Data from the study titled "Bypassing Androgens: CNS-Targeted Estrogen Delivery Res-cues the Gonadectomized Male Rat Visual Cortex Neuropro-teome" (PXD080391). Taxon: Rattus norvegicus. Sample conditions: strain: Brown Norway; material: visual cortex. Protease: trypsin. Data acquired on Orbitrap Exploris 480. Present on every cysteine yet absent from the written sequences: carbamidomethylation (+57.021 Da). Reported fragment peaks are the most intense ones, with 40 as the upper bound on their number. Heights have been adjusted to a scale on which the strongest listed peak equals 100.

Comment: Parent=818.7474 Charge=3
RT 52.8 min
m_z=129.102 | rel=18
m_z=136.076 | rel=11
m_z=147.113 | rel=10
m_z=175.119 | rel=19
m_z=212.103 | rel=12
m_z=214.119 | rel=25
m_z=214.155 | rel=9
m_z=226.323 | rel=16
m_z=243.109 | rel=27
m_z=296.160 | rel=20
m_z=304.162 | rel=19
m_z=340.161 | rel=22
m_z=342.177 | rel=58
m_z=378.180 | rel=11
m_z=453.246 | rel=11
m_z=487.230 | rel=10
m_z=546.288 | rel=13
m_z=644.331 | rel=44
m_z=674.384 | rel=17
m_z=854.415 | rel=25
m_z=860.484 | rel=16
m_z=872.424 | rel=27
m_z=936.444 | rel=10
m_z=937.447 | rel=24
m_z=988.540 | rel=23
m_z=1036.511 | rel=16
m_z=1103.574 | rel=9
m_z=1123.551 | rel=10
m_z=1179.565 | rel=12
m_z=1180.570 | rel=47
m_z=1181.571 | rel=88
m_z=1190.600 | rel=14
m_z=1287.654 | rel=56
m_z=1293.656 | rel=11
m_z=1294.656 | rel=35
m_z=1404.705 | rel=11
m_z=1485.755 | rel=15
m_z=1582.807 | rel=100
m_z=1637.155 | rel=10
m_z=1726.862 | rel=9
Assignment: IPNQFQGSPPTPSDQSVKIEER
How sure: high
Not ruled out: nothing close
Molecular formula: C106H168N30O37
Theoretical neutral mass: 2453.2187 Da
Precursor error: +0.7 ppm
Share of listed intensity explained: 54%
Precursor neutral mass: 2453.220 Da
Residues whose order the peaks leave open: I1-Q4, F5-Q6, G7-S8, P10-T11, S16-V17, I19-E20
Fragment annotation:
  175.12 y1
  212.10 int PN
  243.11 int NQ
  296.16 int PPT
  304.16 y2
  340.16 int PNQ
  453.25 b4
  487.23 int PNQF
  546.29 y4
  644.33 y11^2
  674.38 y5
  854.42 b8-H2O
  860.48 y7
  872.42 b8
  988.54 y8
  1103.57 y9
  1190.60 y10
  1287.65 y11
  1485.76 y13
  1582.81 y14
  1726.86 y16
Probable co-eluting peptide: VNQIGSVTESLQACK (2+), giving y1 147.11, b2 214.12, b3 342.18, y3 378.18, y8 936.44, y11 1179.57